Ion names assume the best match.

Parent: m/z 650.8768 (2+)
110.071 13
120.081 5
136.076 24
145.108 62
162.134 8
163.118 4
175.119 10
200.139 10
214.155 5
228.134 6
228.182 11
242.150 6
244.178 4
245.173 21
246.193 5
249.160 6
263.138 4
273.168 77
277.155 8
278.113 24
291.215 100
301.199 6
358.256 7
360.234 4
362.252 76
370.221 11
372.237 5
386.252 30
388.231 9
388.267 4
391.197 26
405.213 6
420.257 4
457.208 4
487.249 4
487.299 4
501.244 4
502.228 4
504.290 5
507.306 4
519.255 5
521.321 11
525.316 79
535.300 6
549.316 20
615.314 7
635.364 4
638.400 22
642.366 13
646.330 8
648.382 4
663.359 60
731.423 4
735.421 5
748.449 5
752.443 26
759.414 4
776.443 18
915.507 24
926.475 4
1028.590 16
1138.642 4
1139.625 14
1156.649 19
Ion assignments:
y1: 291.215
y3: 525.316
b1: 273.168
y2: 362.252
cleaved tag: 145.108
b4: 663.359
b2: 386.252
internal LYN: 391.197
y5: 752.443
internal YN: 278.113
y6: 915.507
immonium Y: 136.076
y4: 638.400
a1: 245.173
b3: 549.316
b5: 776.443
y7: 1028.590
precursor-17(2+): 642.366
a3: 521.321
internal NI-28: 200.139
internal LY: 277.155
b4-17: 646.330
a2: 358.256
internal NI: 228.134
internal LY-28: 249.160
a5: 748.449
y5-17: 735.421
a4: 635.364
b5-17: 759.414
y3-18: 507.306
Suggested sequence: [iTRAQ4plex]-QLYNIYAK[iTRAQ4plex]
Estimated confidence: secure
PTMs: an iTRAQ 4-plex tag on the N-terminus and an iTRAQ 4-plex tag on K8
Chemical formula: C56[13C]6H97N13[15N]2O15
Theoretical neutral mass: 1299.7431 Da
Precursor mass error: -3.1 ppm
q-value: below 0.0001
Protein match: ATP-dependent Clp protease proteolytic subunit, mitochondrial (Clpp, O88696)
Position in protein: 200-207
Order taken from the database: none

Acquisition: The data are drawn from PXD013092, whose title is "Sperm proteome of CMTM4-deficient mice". Organism(s): Mus musculus. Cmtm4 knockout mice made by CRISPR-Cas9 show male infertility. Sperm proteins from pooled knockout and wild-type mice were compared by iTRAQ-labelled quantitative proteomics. The digestion used trypsin. Which instrument? Q Exactive.